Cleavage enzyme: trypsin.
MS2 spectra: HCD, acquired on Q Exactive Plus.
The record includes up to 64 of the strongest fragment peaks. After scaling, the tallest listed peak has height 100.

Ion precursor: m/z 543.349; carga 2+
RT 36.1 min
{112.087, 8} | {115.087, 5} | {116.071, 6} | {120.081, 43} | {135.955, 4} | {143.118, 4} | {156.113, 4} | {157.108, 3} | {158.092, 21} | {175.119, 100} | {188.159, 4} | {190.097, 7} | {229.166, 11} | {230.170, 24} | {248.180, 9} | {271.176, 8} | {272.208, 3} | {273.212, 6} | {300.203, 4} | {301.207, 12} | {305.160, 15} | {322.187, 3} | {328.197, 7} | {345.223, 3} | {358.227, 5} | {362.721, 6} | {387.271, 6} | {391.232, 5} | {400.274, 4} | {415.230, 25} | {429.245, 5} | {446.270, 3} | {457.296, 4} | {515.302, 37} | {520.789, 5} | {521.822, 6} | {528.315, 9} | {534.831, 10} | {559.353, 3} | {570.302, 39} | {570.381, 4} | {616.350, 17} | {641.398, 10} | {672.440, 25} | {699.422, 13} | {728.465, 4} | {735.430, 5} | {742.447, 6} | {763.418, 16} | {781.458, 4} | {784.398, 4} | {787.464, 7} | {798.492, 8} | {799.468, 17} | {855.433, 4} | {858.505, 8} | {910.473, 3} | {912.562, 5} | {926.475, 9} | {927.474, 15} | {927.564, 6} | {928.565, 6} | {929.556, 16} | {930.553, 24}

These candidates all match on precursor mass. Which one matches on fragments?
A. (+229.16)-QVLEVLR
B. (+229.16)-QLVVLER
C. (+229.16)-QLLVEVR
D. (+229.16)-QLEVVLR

Answer: A
Matched b and y fragment ions: 8 for A, 4 for B, 3 for C and 6 for D.

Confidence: 99%
Fragment ions:
  175.119 y1
  387.271 y3
  728.465 y6
  358.227 b1
  457.296 b2
  570.381 b3
  699.422 b4
  798.492 b5
  157.108 y1-H2O
  158.092 y1-NH3
  271.176 y2-NH3
  781.458 b5-NH3
  534.831 p-NH3^2+
  112.087 immonium R-NH3
  230.170 intact tag
Likely also present: (+229.16)-ADILTGIR/2 at m/z 544.34, with y3 345.223, y4 446.270, y5 559.353, y6 672.440, y7 787.464